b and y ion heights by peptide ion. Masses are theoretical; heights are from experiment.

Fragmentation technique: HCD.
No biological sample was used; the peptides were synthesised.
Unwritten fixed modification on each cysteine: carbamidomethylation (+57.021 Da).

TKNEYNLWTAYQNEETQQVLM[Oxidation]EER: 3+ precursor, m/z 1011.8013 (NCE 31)
{175.1190, 46} (y1)
{230.1499, 23} (b2)
{304.1616, 57} (y2)
{344.1928, 10} (b3)
{433.2041, 50} (y3)
{473.2354, 11} (b4)
{575.7800, 4} (b9 2+)
{580.2396, 67} (y4)
{636.2988, 14} (b5)
{693.3236, 100} (y5)
{750.3417, 15} (b6)
{761.3461, 3} (y12 2+)
{792.3920, 62} (y6)
{863.4258, 35} (b7)
{878.4023, 5} (b14 2+)
{920.4506, 60} (y7)
{942.4257, 5} (y15 2+)
{1048.5092, 26} (y8)
{1049.5051, 39} (b8)
{1149.5569, 39} (y9)
{1150.5527, 35} (b9)
{1221.5898, 21} (b10)
{1278.5995, 20} (y10)
{1384.6532, 9} (b11)
{1407.6421, 12} (y11)
{1512.7118, 4} (b12)
{1521.6849, 11} (y12)
{1649.7435, 4} (y13)
{1812.8069, 3} (y14)

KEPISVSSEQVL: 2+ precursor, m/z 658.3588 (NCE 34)
{132.1019, 73} (y1)
{231.1703, 100} (y2)
{258.1448, 58} (b2)
{327.6947, 6} (b6 2+)
{355.1976, 9} (b3)
{359.2289, 3} (y3)
{468.2816, 85} (b4)
{479.2480, 12} (b9 2+)
{543.2773, 6} (b10 2+)
{555.3137, 39} (b5)
{654.3821, 73} (b6)
{741.4141, 42} (b7)
{828.4462, 55} (b8)
{957.4888, 61} (b9)
{1058.5729, 18} (y10)
{1085.5474, 100} (b10)

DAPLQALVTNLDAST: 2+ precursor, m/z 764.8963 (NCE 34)
{120.0655, 52} (y1)
{187.0713, 35} (b2)
{207.0975, 100} (y2)
{278.1347, 7} (y3)
{284.1241, 80} (b3)
{393.1616, 4} (y4)
{397.2082, 22} (b4)
{525.2667, 41} (b5)
{596.3038, 78} (b6)
{709.3879, 54} (b7)
{721.3363, 7} (y7)
{808.4564, 28} (b8)
{909.5040, 9} (b9)
{1023.5469, 6} (b10)
{1136.6310, 7} (b11)